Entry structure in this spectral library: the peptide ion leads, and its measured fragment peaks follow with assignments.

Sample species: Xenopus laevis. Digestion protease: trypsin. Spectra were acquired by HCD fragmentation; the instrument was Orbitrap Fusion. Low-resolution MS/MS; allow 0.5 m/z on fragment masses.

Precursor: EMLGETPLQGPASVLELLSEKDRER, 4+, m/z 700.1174
129.0	116	?
136.1	119	?
173.1	131	?
183.1	166	?
187.1	134	?
199.1	95	?
211.1	90	?
233.0	187	a2
261.1	94	b2
339.2	84	?
356.1	98	b3-H2O
460.1	85	y3
581.4	198	?
637.3	302	?
638.4	264	?
643.1	136	y17^3+ or b6-H2O
656.4	732	b13^2+
657.4	244	?
694.4	239	y11^2+
713.2	142	y19^3+
714.2	140	?
744.0	163	y12^2+
747.0	186	y20^3+
787.5	135	y13^2+
813.8	115	?
822.9	228	y14^2+
871.6	628	y15^2+
872.5	217	?
891.4	159	?
896.8	125	?
900.2	999	y16^2+
901.2	341	?
955.6	355	?
956.5	163	?
964.1	452	y17^2+
965.0	239	?
1020.7	152	y18^2+
1021.5	129	?
1068.8	88	?
1069.6	133	y19^2+
Confidence: confident, 99%

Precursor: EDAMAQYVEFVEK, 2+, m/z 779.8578
129.1	380	y1-H2O
136.1	468	imm. Y
147.1	398	y1
175.1	497	?
183.2	279	?
199.1	291	?
203.2	289	?
227.1	301	b2-H2O
245.1	743	b2
258.1	315	?
276.3	311	y2
298.1	519	b3-H2O
316.1	999	b3
328.1	264	?
353.1	515	?
375.3	449	y3
376.3	388	?
429.1	340	b4-H2O
447.2	213	b4
496.4	223	?
500.1	354	b5-H2O
522.3	420	y4
638.9	225	?
651.3	582	y5
750.3	512	y6
751.3	220	y6 isotope
894.5	219	?
908.5	242	b8
913.4	974	y7
914.4	337	y7 isotope
924.6	329	?
977.7	209	?
1024.5	370	?
1041.5	737	y8
1042.4	323	y8 isotope
1043.2	219	?
1061.6	245	?
1112.5	897	y9
1113.5	561	y9 isotope
1243.6	248	y10
Confidence: confident, 99%